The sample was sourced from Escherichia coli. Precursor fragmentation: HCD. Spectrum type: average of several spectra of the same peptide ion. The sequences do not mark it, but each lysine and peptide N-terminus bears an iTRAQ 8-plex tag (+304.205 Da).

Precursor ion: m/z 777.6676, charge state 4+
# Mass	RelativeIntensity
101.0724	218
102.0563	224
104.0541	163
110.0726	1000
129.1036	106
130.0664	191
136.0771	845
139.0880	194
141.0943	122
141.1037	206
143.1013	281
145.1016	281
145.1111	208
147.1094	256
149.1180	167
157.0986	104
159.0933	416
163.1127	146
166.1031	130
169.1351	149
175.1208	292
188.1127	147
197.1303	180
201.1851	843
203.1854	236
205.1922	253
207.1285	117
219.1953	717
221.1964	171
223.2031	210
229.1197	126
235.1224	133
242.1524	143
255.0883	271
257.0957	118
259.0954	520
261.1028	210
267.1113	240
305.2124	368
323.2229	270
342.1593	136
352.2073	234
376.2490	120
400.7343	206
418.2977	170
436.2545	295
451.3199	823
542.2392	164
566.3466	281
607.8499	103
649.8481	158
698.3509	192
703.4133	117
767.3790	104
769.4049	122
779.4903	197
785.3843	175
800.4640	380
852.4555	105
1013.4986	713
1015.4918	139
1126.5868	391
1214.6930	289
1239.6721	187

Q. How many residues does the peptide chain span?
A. Residue count: 22.

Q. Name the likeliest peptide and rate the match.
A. MFDSLDLIIAGFHEPVFAPHDK, probability 0.99

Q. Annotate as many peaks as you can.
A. immonium E = 102.0563; immonium M = 104.0541; immonium H = 110.0726; internal IAG = 242.1524; tag ion = 305.2124; internal GFH = 342.1593; y3^2 = 352.2073; y4^2 = 400.7343; b1 = 436.2545; y1 = 451.3199; y2 = 566.3466; y8^2 = 607.8499; b3 = 698.3509; y3 = 703.4133; b4-H2O = 767.3790; b4 = 785.3843; y4 = 800.4640; b6 = 1013.4986; b7 = 1126.5868; y8 = 1214.6930; b8 = 1239.6721

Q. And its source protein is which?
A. Probable phosphatase YcdX (ycdX, P75914), residues 89 to 110.

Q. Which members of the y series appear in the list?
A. y1, y2, y3, y4 and y8.

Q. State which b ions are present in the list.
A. b1, b3, b4, b6, b7 and b8.

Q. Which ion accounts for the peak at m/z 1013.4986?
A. m/z 1013.4986 is identified as b6, representing the first 6 residues (MFDSLD), charge 1+.